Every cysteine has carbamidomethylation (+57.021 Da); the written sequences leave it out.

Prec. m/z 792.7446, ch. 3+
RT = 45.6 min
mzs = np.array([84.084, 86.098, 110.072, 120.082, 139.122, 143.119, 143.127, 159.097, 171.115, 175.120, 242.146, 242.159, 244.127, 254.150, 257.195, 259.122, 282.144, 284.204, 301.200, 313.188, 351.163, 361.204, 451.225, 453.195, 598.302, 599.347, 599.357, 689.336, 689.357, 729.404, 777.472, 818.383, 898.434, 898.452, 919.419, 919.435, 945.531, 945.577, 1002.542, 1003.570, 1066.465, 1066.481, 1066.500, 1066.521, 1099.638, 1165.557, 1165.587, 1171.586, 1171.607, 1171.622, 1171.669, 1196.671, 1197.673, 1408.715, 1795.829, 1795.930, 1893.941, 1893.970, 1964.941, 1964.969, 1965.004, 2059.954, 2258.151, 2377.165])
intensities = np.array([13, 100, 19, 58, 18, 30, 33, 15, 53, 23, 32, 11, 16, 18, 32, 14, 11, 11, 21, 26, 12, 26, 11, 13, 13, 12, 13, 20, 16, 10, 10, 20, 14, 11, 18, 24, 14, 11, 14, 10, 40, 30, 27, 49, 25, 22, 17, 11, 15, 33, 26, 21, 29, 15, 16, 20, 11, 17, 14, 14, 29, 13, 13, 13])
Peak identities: {"y1": 175.12, "y2": 361.20, "y6": 689.34, "y7": 818.38, "y8": 919.42, "y9": 1066.50, "y10": 1165.56, "y17": 1893.94, "y18": 1964.97, "b2": 171.12, "b14 2+": 729.40, "b11-NH3": 1066.52, "a2": 143.12, "internal ALQ": 313.19, "Imm-L/I": 86.10, "Imm-F": 120.08}
Putative peptide: VALQAVSEGLDKVFTEAGAEWR
Probability correct: 0.90
Chemical formula: C106H166N28O34 | Monoisotopic mass: 2375.2121 Da | Precursor mass error: -0.1 ppm | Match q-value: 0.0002 | Protein match: 3-isopropylmalate dehydratase large subunit (leuC, A0ABN8USH0) | Location: 382-403 | Species: Streptomyces globisporus | Precursor neutral mass: 2375.212 Da

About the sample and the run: The biological source of the sample is Streptomyces globisporus. Experimental condition: material: mycelium; setting: rhizosphere isolate of wild medicinal plants; medium: ISP-4 broth; time: 3 days growth; extract: intracellular proteins, tryptic digest. Proteins were cut into peptides with trypsin. Tandem mass spectra were obtained on TripleTOF 5600.